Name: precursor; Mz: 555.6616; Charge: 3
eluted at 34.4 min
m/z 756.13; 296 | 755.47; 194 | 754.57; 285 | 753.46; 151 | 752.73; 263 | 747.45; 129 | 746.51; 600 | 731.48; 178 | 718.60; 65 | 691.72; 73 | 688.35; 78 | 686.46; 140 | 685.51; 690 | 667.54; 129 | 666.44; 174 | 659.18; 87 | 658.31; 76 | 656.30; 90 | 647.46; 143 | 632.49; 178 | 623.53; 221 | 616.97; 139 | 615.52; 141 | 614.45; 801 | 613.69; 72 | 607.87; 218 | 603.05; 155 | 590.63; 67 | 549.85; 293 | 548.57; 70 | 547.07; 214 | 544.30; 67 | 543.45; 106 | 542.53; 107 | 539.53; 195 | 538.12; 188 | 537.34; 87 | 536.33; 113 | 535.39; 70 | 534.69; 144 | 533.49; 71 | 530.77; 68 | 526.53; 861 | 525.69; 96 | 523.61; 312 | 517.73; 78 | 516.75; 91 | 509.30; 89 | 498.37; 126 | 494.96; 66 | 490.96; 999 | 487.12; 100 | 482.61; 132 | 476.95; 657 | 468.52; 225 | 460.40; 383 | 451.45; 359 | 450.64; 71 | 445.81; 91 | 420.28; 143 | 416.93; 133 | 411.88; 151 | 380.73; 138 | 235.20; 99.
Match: [+304.2071]-DIVNPHAYK[+304.2071]
Chance of being right: 99%
Modifications: a TMTpro tag on the N-terminus and a TMTpro tag on K9
Calculated monoisotopic mass: 1663.9543 Da
Intensity explained: 47%
Bonds covered: 8 of 8
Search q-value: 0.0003
Explained peaks: 411.88 is y4++, 420.28 is b1+, 451.45 is y1+, 460.40 is y5++, 490.96 is b6++, 526.53 is b7++, 533.49 is b2+, 607.87 is b8++, 614.45 is y2+, 615.52 is y2+ iso1, 623.53 is y8++, 632.49 is b3+, 685.51 is y3+, 686.46 is y3+ iso1, 746.51 is b4+, 747.45 is b4+ iso1

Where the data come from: Material from Homo sapiens was analysed. The sample: strain: Ramos; material: cells. The peptides come from proteins digested with trypsin. The fragmentation method was CID. Low-resolution MS/MS; allow 0.5 m/z on fragment masses.